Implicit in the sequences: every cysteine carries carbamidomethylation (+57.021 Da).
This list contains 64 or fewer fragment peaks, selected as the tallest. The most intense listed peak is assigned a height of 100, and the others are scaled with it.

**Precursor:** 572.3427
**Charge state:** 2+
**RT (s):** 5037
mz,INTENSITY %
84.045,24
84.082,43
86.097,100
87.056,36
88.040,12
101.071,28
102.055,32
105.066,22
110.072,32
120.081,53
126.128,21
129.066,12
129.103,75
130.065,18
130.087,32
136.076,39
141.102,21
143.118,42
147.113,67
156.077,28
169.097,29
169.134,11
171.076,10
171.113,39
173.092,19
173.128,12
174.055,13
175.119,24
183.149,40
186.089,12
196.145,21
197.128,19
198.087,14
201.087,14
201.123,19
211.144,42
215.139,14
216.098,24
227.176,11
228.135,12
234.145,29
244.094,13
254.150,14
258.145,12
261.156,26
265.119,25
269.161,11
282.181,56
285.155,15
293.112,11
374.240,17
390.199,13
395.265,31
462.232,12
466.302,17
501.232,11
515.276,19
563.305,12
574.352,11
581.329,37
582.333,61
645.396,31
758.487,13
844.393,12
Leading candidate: VANTIATVLNK
Certainty: very strong, 99%
Alternative assignments: -
Elemental formula: C50H90N14O16
Explained intensity: 33%
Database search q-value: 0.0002
Protein match: Microsomal triglyceride transfer protein homolog (dsc-4, G5ECG7)
Taxon: Caenorhabditis elegans
Observed mass: 1142.671 Da
Order not shown by the fragments: V1-A2, T7-V8
Marked peaks:
y1: 147.11
y2: 261.16
y3: 374.24
y5: 574.35
y6: 645.40
y7: 758.49
b2: 171.11
b3: 285.16
y1-H2O: 129.10
y1-NH3: 130.09
a2: 143.12
immonium K-NH3: 84.08
immonium L/I: 86.10
immonium N: 87.06

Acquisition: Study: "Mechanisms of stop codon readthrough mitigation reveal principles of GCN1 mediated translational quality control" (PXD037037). Species in the dataset: Caenorhabditis elegans and Homo sapiens. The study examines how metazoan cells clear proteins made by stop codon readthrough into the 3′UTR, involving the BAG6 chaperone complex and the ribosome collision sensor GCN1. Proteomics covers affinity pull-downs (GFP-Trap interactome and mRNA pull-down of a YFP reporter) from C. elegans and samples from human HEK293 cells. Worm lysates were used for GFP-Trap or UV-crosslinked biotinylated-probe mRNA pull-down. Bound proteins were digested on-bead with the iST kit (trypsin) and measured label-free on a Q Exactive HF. Peptides were produced with trypsin as the protease. Spectra were acquired by HCD fragmentation; the instrument was Q Exactive HF.